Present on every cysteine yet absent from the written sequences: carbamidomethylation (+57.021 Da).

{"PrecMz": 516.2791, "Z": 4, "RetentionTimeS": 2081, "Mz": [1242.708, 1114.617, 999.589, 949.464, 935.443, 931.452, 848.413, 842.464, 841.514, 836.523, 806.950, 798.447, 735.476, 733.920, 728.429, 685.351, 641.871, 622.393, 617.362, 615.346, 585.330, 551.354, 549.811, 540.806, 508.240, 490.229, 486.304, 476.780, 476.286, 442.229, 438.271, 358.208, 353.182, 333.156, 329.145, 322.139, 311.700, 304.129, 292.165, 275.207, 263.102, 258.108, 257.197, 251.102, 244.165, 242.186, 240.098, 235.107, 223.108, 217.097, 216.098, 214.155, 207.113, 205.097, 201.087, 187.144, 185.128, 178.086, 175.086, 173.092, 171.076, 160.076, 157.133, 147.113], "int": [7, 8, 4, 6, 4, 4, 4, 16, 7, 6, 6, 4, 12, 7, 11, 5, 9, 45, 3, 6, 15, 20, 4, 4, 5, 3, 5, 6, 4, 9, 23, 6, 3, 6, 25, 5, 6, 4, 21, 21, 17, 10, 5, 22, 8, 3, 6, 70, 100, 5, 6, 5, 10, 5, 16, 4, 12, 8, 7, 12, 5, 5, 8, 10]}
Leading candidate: GASYAEQIKDYTIALYKK, 99%
Theoretical neutral mass: 2061.0783 Da; Precursor mass error: +4.4 ppm; Explained intensity: 35%; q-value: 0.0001; Protein: Phosphoribosylaminoimidazole-succinocarboxamide synthase (purC, C7GDM8); Taxon: Roseburia intestinalis; Measured neutral mass: 2061.087 Da; Stretches of unproven order: G1-S3, E6-I8
Peak labels: {"147.113": "y1 +K", "275.207": "y2 +K", "438.271": "y3 +Y", "551.354": "y4 +L", "622.393": "y5 +A", "311.700": "y5++", "735.476": "y6 +I", "836.523": "y7 +T", "999.589": "y8 +Y", "1114.617": "y9 +D", "1242.708": "y10 +K", "806.950": "y13++ +EQI", "842.464": "y14++ +A", "216.098": "b3 +GAS", "257.197": "y2-H2O", "733.920": "y12-NH3++", "931.452": "b9-NH3", "304.129": "int ASY-H2O", "322.139": "int ASY", "329.145": "int AEQ", "442.229": "int AEQI", "476.286": "int ALYK", "508.240": "int KDYT"}

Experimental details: Sample organism: Roseburia intestinalis L1-82. Conditions of this sample: strain: L1-82; genome: PRJNA30005; medium: YCFA with 0.5% glucose; time: mid-exponential phase. Digestion of the proteins employed trypsin. The spectra come from Q Exactive, and fragmentation was by HCD.